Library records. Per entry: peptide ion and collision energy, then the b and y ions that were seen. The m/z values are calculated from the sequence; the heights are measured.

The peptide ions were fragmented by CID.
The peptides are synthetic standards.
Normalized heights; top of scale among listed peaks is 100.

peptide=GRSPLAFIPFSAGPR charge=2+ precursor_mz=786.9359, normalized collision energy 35
<peaks>
272.17|20.1 (y2+)
301.16|12.6 (b3+)
329.19|2.7 (y3+)
365.21|2.0 (b7++)
366.20|0.5 (y7++)
398.21|2.2 (b4+)
400.23|6.8 (y4+)
470.27|4.3 (b9++)
487.26|5.2 (y5+)
496.27|2.3 (y9++)
511.30|5.1 (b5+)
582.34|5.8 (b6+)
587.32|2.3 (b11++)
588.33|1.1 (y11++)
634.33|5.3 (y6+)
636.86|7.5 (y12++)
651.35|4.3 (b13++)
680.37|4.2 (y13++)
699.88|1.6 (b14++)
729.40|18.9 (b7+)
731.38|100.0 (y7+)
758.43|4.4 (y14++)
842.49|48.7 (b8+)
844.47|33.2 (y8+)
939.54|3.7 (b9+)
991.54|40.3 (y9+)
1062.57|35.3 (y10+)
1086.61|11.3 (b10+)
1173.64|7.7 (b11+)
1175.66|6.9 (y11+)
1244.68|17.8 (b12+)
1272.71|59.0 (y12+)
1301.70|12.3 (b13+)
1359.74|50.3 (y13+)
1398.75|10.8 (b14+)
1515.84|0.1 (y14+)
</peaks>

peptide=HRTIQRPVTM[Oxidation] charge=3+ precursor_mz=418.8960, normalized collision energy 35
<peaks>
147.59|0.5 (b2++)
166.05|9.1 (y1+)
198.11|0.9 (b3++)
267.10|5.0 (y2+)
294.17|1.3 (b2+)
310.17|0.4 (y5++)
318.68|3.4 (b5++)
366.17|1.4 (y3+)
374.19|2.6 (y6++)
395.21|1.8 (b3+)
396.73|100.0 (b6++)
445.26|1.3 (b7++)
463.22|3.1 (y4+)
481.26|9.8 (y8++)
494.79|14.9 (b8++)
508.30|1.9 (b4+)
545.32|28.4 (b9++)
559.31|6.0 (y9++)
619.32|2.6 (y5+)
636.36|0.4 (b5+)
747.38|1.7 (y6+)
792.46|0.2 (b6+)
860.47|0.2 (y7+)
889.51|0.1 (b7+)
961.51|0.1 (y8+)
</peaks>

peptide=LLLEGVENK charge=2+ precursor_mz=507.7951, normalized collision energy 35
<peaks>
147.11|0.7 (y1+)
227.18|31.3 (b2+)
245.14|0.4 (y4++)
261.16|4.8 (y2+)
338.17|1.0 (y6++)
340.26|9.0 (b3+)
390.20|7.8 (y3+)
394.71|15.7 (y7++)
451.25|3.0 (y8++)
469.30|14.3 (b4+)
489.27|6.7 (y4+)
526.32|1.2 (b5+)
546.29|30.4 (y5+)
625.39|9.4 (b6+)
675.33|29.4 (y6+)
754.43|5.5 (b7+)
788.41|100.0 (y7+)
868.48|3.9 (b8+)
901.50|3.6 (y8+)
</peaks>

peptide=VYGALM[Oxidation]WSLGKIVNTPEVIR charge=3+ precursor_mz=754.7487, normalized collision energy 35
<peaks>
258.66|0.3 (y4++)
263.14|14.8 (b2+)
288.20|2.5 (y2+)
307.19|3.4 (y5++)
320.16|9.3 (b3+)
357.71|2.7 (y6++)
387.27|6.2 (y3+)
391.20|7.7 (b4+)
414.73|2.6 (y7++)
464.27|2.2 (y8++)
504.28|10.5 (b5+)
516.31|3.3 (y4+)
520.81|4.2 (y9++)
584.86|10.0 (y10++)
611.82|10.4 (b11++)
613.37|90.0 (y5+)
651.32|19.1 (b6+)
668.36|65.2 (b12++)
669.91|28.8 (y12++)
713.42|35.5 (y13++)
714.41|33.4 (y6+)
717.89|26.6 (b13++)
806.46|56.2 (y14++)
825.44|27.2 (b15++)
828.46|100.0 (y7+)
837.40|14.0 (b7+)
873.97|1.4 (b16++)
879.98|62.3 (y15++)
924.43|5.1 (b8+)
927.53|56.8 (y8+)
938.49|10.5 (b17++)
988.02|4.0 (b18++)
1037.51|12.5 (b9+)
1040.61|11.2 (y9+)
1044.56|1.6 (b19++)
1082.09|5.1 (y19++)
1094.53|9.0 (b10+)
1168.70|0.4 (y10+)
1222.63|8.2 (b11+)
1225.73|2.2 (y11+)
1335.71|4.0 (b12+)
1338.81|2.1 (y12+)
1434.78|3.1 (b13+)
1746.92|0.1 (b16+)
</peaks>

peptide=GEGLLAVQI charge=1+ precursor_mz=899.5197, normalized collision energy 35
<peaks>
260.16|0.7 (y2+)
357.18|2.1 (b4+)
359.23|2.9 (y3+)
430.27|5.8 (y4+)
470.26|6.5 (b5+)
541.30|31.2 (b6+)
543.35|7.0 (y5+)
640.37|100.0 (b7+)
656.43|1.8 (y6+)
713.46|8.6 (y7+)
768.43|66.1 (b8+)
</peaks>

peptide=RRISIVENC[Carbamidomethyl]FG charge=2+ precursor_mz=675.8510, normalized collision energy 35
<peaks>
223.11|5.7 (y2+)
313.21|11.6 (b2+)
363.24|11.0 (b6++)
383.14|13.1 (y3+)
426.29|5.3 (b3+)
427.76|100.0 (b7++)
484.79|25.5 (b8++)
497.18|14.0 (y4+)
513.33|7.4 (b4+)
564.80|49.0 (b9++)
626.22|14.7 (y5+)
626.41|14.7 (b5+)
638.33|48.4 (b10++)
725.29|15.1 (y6+)
725.48|15.1 (b6+)
838.38|15.1 (y7+)
854.52|28.7 (b7+)
925.41|1.4 (y8+)
968.56|3.7 (b8+)
1038.49|2.2 (y9+)
1128.59|0.3 (b9+)
1194.59|4.2 (y10+)
1275.66|0.1 (b10+)
</peaks>

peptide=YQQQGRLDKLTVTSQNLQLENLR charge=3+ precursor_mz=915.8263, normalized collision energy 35
<peaks>
266.15|0.5 (y4++)
288.20|3.0 (y2+)
292.13|12.1 (b2+)
381.19|1.2 (b6++)
386.72|5.6 (y6++)
402.25|27.6 (y3+)
420.19|8.2 (b3+)
443.26|4.4 (y7++)
495.24|2.4 (b8++)
500.28|4.1 (y8++)
531.29|49.9 (y4+)
548.25|6.1 (b4+)
559.29|9.6 (b9++)
564.31|5.4 (y9++)
605.27|5.7 (b5+)
607.83|12.1 (y10++)
615.83|40.5 (b10++)
644.37|80.4 (y5+)
658.35|9.6 (y11++)
666.36|29.2 (b11++)
707.89|17.7 (y12++)
715.89|52.6 (b12++)
758.41|9.6 (y13++)
761.37|15.2 (b6+)
766.41|19.4 (b13++)
772.43|86.3 (y6+)
809.93|25.6 (b14++)
873.96|40.4 (b15++)
874.45|61.9 (b7+)
879.00|35.8 (y15++)
885.52|97.2 (y7+)
930.98|32.0 (b16++)
936.51|2.5 (y16++)
987.52|37.1 (b17++)
989.48|55.4 (b8+)
993.05|15.8 (y17++)
999.56|93.8 (y8+)
1051.55|30.0 (b18++)
1099.62|21.1 (y19++)
1108.10|23.5 (b19++)
1117.57|20.9 (b9+)
1127.62|52.8 (y9+)
1163.65|20.0 (y20++)
1172.62|48.1 (b20++)
1214.65|85.0 (y10+)
1227.67|19.4 (y21++)
1229.64|23.1 (b21++)
1230.66|21.9 (b10+)
1286.18|34.2 (b22++)
1291.70|0.6 (y22++)
1315.70|100.0 (y11+)
1331.71|7.1 (b11+)
1414.76|29.3 (y12+)
1430.78|17.9 (b12+)
1515.81|18.8 (y13+)
1531.82|2.6 (b13+)
1628.90|7.1 (y14+)
</peaks>

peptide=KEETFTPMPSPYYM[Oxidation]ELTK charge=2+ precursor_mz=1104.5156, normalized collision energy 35
<peaks>
361.24|3.2 (y3+)
387.19|4.2 (b3+)
488.24|11.0 (b4+)
490.29|9.0 (y4+)
531.25|3.5 (b9++)
574.27|7.9 (y9++)
623.29|3.0 (b11++)
635.30|28.1 (b5+)
637.32|5.7 (y5+)
688.32|15.7 (y11++)
736.35|69.4 (b6+)
786.36|4.6 (b13++)
787.37|1.6 (y13++)
800.39|7.8 (y6+)
833.40|6.2 (b7+)
859.88|5.4 (b14++)
911.43|7.4 (y15++)
924.40|3.2 (b15++)
963.45|10.5 (y7+)
964.44|45.6 (b8+)
975.95|5.3 (y16++)
1031.46|11.7 (b17++)
1060.50|37.3 (y8+)
1061.50|66.2 (b9+)
1147.53|8.8 (y9+)
1148.53|13.0 (b10+)
1244.59|44.2 (y10+)
1245.58|72.9 (b11+)
1375.63|11.1 (y11+)
1408.65|36.5 (b12+)
1472.68|100.0 (y12+)
1571.71|4.8 (b13+)
1573.73|30.1 (y13+)
1718.74|3.6 (b14+)
1720.80|9.4 (y14+)
1960.87|1.9 (b16+)
</peaks>

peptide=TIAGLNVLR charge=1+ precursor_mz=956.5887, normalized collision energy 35
<peaks>
286.18|3.6 (b3+)
288.20|14.6 (y2+)
343.20|13.2 (b4+)
387.27|28.1 (y3+)
456.28|17.7 (b5+)
501.31|21.8 (y4+)
570.32|26.8 (b6+)
614.40|22.2 (y5+)
669.39|100.0 (b7+)
671.42|48.3 (y6+)
742.46|50.4 (y7+)
782.48|24.9 (b8+)
855.54|37.8 (y8+)
</peaks>

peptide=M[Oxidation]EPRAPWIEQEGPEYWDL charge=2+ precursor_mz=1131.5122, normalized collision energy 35
<peaks>
374.14|0.3 (b3+)
433.21|3.5 (y3+)
530.24|3.8 (b4+)
596.27|6.0 (y4+)
601.28|10.3 (b5+)
692.32|1.8 (b11++)
698.33|1.6 (b6+)
725.31|1.9 (y5+)
769.36|1.5 (b13++)
822.37|18.3 (y6+)
833.88|4.5 (b14++)
879.39|30.3 (y7+)
884.41|17.7 (b7+)
915.41|35.3 (b15++)
944.95|6.1 (y15++)
993.47|100.0 (y16++)
997.49|43.3 (b8+)
1008.43|97.6 (y8+)
1008.45|97.6 (b16++)
1057.99|6.5 (y17++)
1065.96|23.5 (b17++)
1126.54|0.1 (b9+)
1136.49|0.8 (y9+)
1254.59|18.3 (b10+)
1265.53|14.8 (y10+)
1378.62|7.7 (y11+)
1383.64|40.4 (b11+)
1440.66|20.8 (b12+)
1537.71|1.0 (b13+)
1564.70|1.1 (y12+)
1661.75|8.4 (y13+)
1666.75|10.3 (b14+)
1732.79|3.6 (y14+)
1829.82|7.5 (b15+)
1985.94|1.9 (y16+)
</peaks>

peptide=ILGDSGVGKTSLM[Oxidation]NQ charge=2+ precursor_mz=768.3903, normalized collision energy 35
<peaks>
227.18|3.0 (b2+)
261.12|9.9 (y2+)
284.20|1.8 (b3+)
399.22|12.5 (b4+)
408.15|14.5 (y3+)
414.23|0.4 (b9++)
419.21|0.1 (y7++)
486.26|4.8 (b5+)
497.26|0.6 (y9++)
508.27|0.2 (b11++)
521.24|8.7 (y4+)
543.28|4.4 (b6+)
564.82|1.0 (b12++)
569.28|3.3 (y11++)
608.27|9.4 (y5+)
626.80|1.7 (y12++)
638.33|7.8 (b13++)
642.35|36.5 (b7+)
655.31|32.9 (y13++)
695.36|42.0 (b14++)
699.37|7.1 (b8+)
709.32|20.1 (y6+)
711.85|9.4 (y14++)
827.46|22.1 (b9+)
837.41|13.9 (y7+)
894.43|100.0 (y8+)
928.51|17.5 (b10+)
993.50|13.9 (y9+)
1015.54|14.0 (b11+)
1050.52|23.8 (y10+)
1128.63|34.0 (b12+)
1137.56|27.5 (y11+)
1252.58|3.0 (y12+)
1275.66|36.5 (b13+)
1309.61|17.1 (y13+)
1389.70|8.3 (b14+)
1422.69|0.6 (y14+)
</peaks>

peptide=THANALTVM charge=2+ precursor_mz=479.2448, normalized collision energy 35
<peaks>
150.06|27.5 (y1+)
239.11|0.8 (b2+)
249.13|31.7 (y2+)
304.66|0.4 (b6++)
310.15|0.5 (b3+)
350.17|20.9 (y3+)
355.19|3.7 (b7++)
404.72|65.2 (b8++)
424.19|2.7 (b4+)
428.72|1.2 (y8++)
463.26|5.1 (y4+)
495.23|5.7 (b5+)
534.30|1.5 (y5+)
608.32|32.5 (b6+)
648.34|0.2 (y6+)
709.36|53.2 (b7+)
719.38|0.5 (y7+)
808.43|100.0 (b8+)
856.43|0.1 (y8+)
</peaks>

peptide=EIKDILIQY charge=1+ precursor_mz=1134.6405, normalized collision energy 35
<peaks>
371.23|2.6 (b3+)
423.22|1.8 (y3+)
486.26|8.8 (b4+)
536.31|4.8 (y4+)
599.34|26.2 (b5+)
649.39|14.2 (y5+)
712.42|49.0 (b6+)
764.42|1.8 (y6+)
825.51|100.0 (b7+)
892.51|22.0 (y7+)
953.57|78.9 (b8+)
1005.60|13.9 (y8+)
</peaks>

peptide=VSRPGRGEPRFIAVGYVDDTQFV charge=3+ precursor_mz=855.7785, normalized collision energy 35
<peaks>
249.15|0.2 (b5++)
265.15|1.7 (y2+)
327.20|2.5 (b6++)
343.21|2.8 (b3+)
355.71|1.7 (b7++)
393.21|3.0 (y3+)
420.23|45.1 (b8++)
440.26|1.2 (b4+)
494.26|3.1 (y4+)
497.28|1.4 (b5+)
546.80|3.9 (b10++)
609.29|1.5 (y5+)
653.38|100.0 (b6+)
676.88|6.1 (b12++)
710.41|4.6 (b7+)
712.40|5.7 (b13++)
724.31|4.1 (y6+)
761.93|28.7 (b14++)
790.44|7.5 (b15++)
815.42|1.9 (y14++)
823.38|42.5 (y7+)
839.45|3.0 (b8+)
863.94|10.7 (y15++)
936.50|2.9 (b9+)
956.98|1.9 (y17++)
979.02|24.5 (b18++)
986.45|2.2 (y8+)
1036.54|39.1 (b19++)
1043.47|1.1 (y9+)
1092.60|0.6 (b10+)
1112.06|17.2 (y20++)
1142.54|17.0 (y10+)
1151.09|17.7 (b21++)
1213.57|0.7 (y11+)
1224.62|1.4 (b22++)
1233.63|3.4 (y22++)
1239.67|0.6 (b11+)
1352.75|0.8 (b12+)
1423.79|0.3 (b13+)
1629.83|0.8 (y14+)
1726.88|8.0 (y15+)
</peaks>